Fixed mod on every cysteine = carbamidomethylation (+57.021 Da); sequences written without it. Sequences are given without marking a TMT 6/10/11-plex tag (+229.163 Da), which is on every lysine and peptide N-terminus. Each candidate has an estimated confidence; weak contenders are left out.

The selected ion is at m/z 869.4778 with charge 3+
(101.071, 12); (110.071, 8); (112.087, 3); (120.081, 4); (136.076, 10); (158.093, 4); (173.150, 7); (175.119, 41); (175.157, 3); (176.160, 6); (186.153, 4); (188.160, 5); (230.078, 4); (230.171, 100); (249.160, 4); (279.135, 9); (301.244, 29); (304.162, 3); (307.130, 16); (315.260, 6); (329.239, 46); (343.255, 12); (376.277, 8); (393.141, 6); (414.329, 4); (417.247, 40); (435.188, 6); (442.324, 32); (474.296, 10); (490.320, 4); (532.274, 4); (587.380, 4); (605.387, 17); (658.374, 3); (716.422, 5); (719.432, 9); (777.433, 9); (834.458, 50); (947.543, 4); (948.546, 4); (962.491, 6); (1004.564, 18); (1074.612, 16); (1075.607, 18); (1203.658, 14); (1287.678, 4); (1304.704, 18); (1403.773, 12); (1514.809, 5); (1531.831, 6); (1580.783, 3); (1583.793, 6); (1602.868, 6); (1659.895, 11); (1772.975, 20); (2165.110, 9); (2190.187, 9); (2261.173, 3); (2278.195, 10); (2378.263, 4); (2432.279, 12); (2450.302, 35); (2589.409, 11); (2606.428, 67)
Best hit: VLYNDLGAQVTEGKQDLER (confidence 99%)
Modifications: only the fixed ones
Calculated mass: 2605.4117 Da
Share of listed intensity explained: 77%
Backbone bonds with an ion: 16 of 18
Protein's organism: Homo sapiens
Neutral mass: 2605.412 Da
Order not shown by the fragments: G13-Q15
Assigned peaks:
101.07: imm(Q)
112.09: imm(R-NH3)
136.08: imm(Y)
158.09: y1-NH3
175.12: y1
230.08: int ND
230.17: intact tag
301.24: a1
304.16: y2
329.24: b1
393.14: int YND
414.33: a2
417.25: y3
442.32: b2
532.27: y4
587.38: b3-H2O
605.39: b3
658.37: int GKQD
719.43: b4
834.46: b5
947.54: b6
948.55: b6 M+1
1004.56: b7
1074.61: y7
1075.61: b8
1203.66: b9
1287.68: y9-NH3
1304.70: y9
1403.77: b11
1514.81: b12-H2O
1531.83: y11
1602.87: y12
1659.90: y13
1772.98: y14
2165.11: y17
2190.19: b16
2261.17: y18-NH3
2278.20: y18
2606.43: prec

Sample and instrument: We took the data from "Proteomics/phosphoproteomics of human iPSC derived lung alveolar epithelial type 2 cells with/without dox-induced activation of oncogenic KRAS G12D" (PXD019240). Species sampled: Homo sapiens. Sample conditions: strain: iPSC line with NKX2-1 GFP and SFTPC tdTomato reporters; material: iPSC-derived alveolar epithelial type 2 cells; genotype: doxycycline-inducible KRAS G12D in AAVS1; extract: whole proteome; tmt mix: doxycycline vs vehicle. The sample was digested using trypsin. The instrument in this experiment was Q Exactive HF-X. These are deconvoluted peaks, so an ion of higher charge, the precursor included, can appear at its 1+ m/z.